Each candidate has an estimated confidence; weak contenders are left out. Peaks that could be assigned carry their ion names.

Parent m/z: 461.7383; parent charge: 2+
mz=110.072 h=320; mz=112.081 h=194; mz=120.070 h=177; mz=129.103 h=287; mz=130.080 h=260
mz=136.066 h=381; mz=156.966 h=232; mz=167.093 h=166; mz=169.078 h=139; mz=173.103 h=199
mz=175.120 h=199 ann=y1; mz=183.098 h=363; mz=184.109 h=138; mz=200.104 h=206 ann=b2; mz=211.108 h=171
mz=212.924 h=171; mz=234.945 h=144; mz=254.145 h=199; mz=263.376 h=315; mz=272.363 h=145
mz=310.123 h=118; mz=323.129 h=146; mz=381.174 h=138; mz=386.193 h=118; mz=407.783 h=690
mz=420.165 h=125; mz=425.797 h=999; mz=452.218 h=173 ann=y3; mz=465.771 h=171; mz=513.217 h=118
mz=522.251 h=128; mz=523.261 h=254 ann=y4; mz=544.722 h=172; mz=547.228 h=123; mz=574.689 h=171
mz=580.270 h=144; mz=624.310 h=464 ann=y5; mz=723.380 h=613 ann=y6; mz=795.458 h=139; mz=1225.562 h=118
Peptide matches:
1. AQVTANYR, 0.99
Modifications: none | Molecular formula: C39H63N13O13 | Monoisotopic mass: 921.4668 Da | Error: -5.2 ppm | Backbone bonds with an ion: 5 of 7 | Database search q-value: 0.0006 | From protein: Phosphoenolpyruvate carboxylase (ppc, P12880) | Residues: 429-436 | Organism: Corynebacterium glutamicum | Observed mass: 921.462 Da

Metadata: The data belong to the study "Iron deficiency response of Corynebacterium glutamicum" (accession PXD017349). Taxonomy: Corynebacterium glutamicum ATCC 13032. Experimental condition: strain: ATCC 13032; genotype: wild type; material: cells; medium: glucose minimal medium; time: late exponential phase; treatment: regular iron; dose: 36 µM iron. Cleavage enzyme: trypsin. The peptides were measured on TripleTOF 6600.